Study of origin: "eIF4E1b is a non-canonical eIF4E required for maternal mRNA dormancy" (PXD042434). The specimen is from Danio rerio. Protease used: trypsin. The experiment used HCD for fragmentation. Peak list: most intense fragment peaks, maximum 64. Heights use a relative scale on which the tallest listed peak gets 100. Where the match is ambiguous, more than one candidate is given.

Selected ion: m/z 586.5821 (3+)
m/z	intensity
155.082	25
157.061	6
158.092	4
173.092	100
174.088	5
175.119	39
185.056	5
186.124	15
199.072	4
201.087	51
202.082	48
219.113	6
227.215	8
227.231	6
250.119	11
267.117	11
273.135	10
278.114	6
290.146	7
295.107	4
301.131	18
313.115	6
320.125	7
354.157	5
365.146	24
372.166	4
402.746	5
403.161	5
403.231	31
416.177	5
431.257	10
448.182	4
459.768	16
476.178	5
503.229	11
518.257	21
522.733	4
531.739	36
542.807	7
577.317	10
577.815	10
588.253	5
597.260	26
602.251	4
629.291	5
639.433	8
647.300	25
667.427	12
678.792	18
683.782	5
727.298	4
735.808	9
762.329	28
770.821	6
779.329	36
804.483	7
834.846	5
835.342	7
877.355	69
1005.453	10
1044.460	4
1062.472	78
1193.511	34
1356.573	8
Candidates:
- AESNYMGKDDEDLDR (99%)
Theoretical neutral mass: 1756.7210 Da | Precursor mass error: +2.0 ppm | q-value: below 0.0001 | From protein: Tetraspanin (tspan6, Q7SXT2) | Residues: 129-143 | Taxon: Danio rerio | Order not fixed by the main ion series: A1-E2
Ions assigned: [(158.092, "y1-NH3"), (173.092, "a2"), (174.088, "internal SN-CO"), (175.119, "y1"), (186.124, "internal GK"), (201.087, "b2"), (202.082, "internal SN"), (250.119, "internal NY-CO"), (278.114, "internal NY"), (290.146, "y2"), (365.146, "internal SNY"), (403.231, "y3"), (416.177, "internal GKDD"), (503.229, "y8^2"), (518.257, "y4"), (522.733, "y9-H2O^2"), (531.739, "y9^2"), (588.253, "y10-H2O^2"), (597.260, "y10^2"), (629.291, "y5-H2O"), (647.300, "y5"), (678.792, "y11^2"), (727.298, "y12-NH3^2"), (735.808, "y12^2"), (762.329, "y6"), (770.821, "y13-NH3^2"), (779.329, "y13^2"), (834.846, "y14-H2O^2"), (835.342, "y14-NH3^2"), (877.355, "y7"), (1005.453, "y8"), (1044.460, "y9-H2O"), (1062.472, "y9"), (1193.511, "y10"), (1356.573, "y11")]